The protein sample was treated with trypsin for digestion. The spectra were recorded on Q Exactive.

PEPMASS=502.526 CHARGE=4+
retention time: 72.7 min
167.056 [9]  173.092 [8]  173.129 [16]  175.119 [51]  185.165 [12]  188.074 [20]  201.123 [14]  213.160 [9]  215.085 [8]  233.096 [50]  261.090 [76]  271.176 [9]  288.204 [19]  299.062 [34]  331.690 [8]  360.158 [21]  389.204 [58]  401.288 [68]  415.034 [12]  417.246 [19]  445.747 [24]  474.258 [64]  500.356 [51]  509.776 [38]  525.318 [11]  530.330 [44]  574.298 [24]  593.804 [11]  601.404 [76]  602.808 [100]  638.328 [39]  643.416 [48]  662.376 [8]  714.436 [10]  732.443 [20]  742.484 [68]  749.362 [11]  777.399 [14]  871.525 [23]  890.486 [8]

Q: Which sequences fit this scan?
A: RPVTAHDLGAEGAMTVLLR - almost certain

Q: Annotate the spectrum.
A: 173.092 -> int. TA, 173.129 -> int. VT-28, 175.119 -> y1, 185.165 -> int. VL-28, 201.123 -> int. VT, 213.160 -> int. VL, 215.085 -> int. MT-18, 233.096 -> int. MT, 271.176 -> y2-17, 288.204 -> y2, 331.690 -> b6(2+), 389.204 -> b7(2+), 401.288 -> y3, 445.747 -> b8(2+), 474.258 -> b9(2+), 500.356 -> y4, 509.776 -> b10(2+), 525.318 -> b5, 574.298 -> b11(2+), 593.804 -> b12-18(2+), 601.404 -> y5, 602.808 -> b12(2+), 638.328 -> b13(2+), 662.376 -> b6, 714.436 -> y6-18, 732.443 -> y6, 777.399 -> b7, 890.486 -> b8

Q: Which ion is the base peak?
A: m/z 602.808 = b12(2+); the first 12 residues (RPVTAHDLGAEG), charge 2+.

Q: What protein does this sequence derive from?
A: Formate--tetrahydrofolate ligase (fhs1, A1B1M8), residues 231 to 249.

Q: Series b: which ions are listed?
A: b5, b6, b7, b8, b9, b10, b11, b12 and b13.

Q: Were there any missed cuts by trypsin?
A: Count: 0.